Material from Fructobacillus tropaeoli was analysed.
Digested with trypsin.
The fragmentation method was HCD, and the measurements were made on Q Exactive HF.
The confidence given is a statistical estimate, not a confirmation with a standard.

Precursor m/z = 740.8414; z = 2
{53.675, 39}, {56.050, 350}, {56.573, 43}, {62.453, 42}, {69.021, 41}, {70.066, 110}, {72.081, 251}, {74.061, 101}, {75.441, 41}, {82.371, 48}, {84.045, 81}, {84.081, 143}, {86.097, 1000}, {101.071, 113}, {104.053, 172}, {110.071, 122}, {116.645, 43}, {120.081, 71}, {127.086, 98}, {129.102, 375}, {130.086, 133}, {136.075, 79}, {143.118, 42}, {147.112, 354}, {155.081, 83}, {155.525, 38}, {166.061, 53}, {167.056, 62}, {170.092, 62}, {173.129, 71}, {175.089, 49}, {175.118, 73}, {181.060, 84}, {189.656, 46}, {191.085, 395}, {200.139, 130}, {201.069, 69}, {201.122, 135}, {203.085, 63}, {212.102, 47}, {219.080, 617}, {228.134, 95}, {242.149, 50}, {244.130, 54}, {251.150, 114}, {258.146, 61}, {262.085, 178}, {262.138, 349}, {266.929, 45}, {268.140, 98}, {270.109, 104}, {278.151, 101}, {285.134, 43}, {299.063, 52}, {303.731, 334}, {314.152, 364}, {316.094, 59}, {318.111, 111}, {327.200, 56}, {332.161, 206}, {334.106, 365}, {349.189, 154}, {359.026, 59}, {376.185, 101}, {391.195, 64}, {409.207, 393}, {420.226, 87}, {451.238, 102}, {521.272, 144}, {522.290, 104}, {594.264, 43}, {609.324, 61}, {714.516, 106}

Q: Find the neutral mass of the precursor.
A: Neutral mass = 2 × (m/z − 1.00728) = 1479.668 Da.

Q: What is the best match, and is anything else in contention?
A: {"M(+15.99)ADLNANDVTAAMK": "99%"}

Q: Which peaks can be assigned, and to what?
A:
| m/z | ion |
|---|---|
| 147.112 | y1+ |
| 278.151 | y2+ |
| 349.189 | y3+ |
| 420.226 | y4+ |
| 521.272 | y5+ |
| 219.080 | b2+ |
| 334.106 | b3+ |
| 129.102 | y1-H2O+ |
| 130.086 | y1-NH3+ |
| 332.161 | y3-NH3+ |
| 155.081 | b2-CH4SO+ |
| 201.069 | b2-H2O+ |
| 270.109 | b3-CH4SO+ |
| 316.094 | b3-H2O+ |
| 191.085 | a2+ |
| 173.129 | internal-VT-CO |
| 175.089 | internal-AM-CO |
| 200.139 | internal-LN-CO |
| 201.122 | internal-VT |
| 203.085 | internal-AM |
| 228.134 | internal-LN |
| 244.130 | internal-TAA |
| 72.081 | imm(V) |
| 74.061 | imm(T) |
| 84.081 | imm(K-NH3) |
| 86.097 | imm(L/I) |
| 104.053 | imm(M) |

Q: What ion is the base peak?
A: m/z 86.097 is labelled imm(L/I), which refers to the immonium ion of leucine or isoleucine.

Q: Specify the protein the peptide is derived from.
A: Large ribosomal subunit protein uL11 (rplK, A0A3F3H0T5), residues 111 to 124.

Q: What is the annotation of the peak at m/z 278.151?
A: You are looking at y2+ at m/z 278.151, which corresponds to the last 2 residues (MK), charge 1+.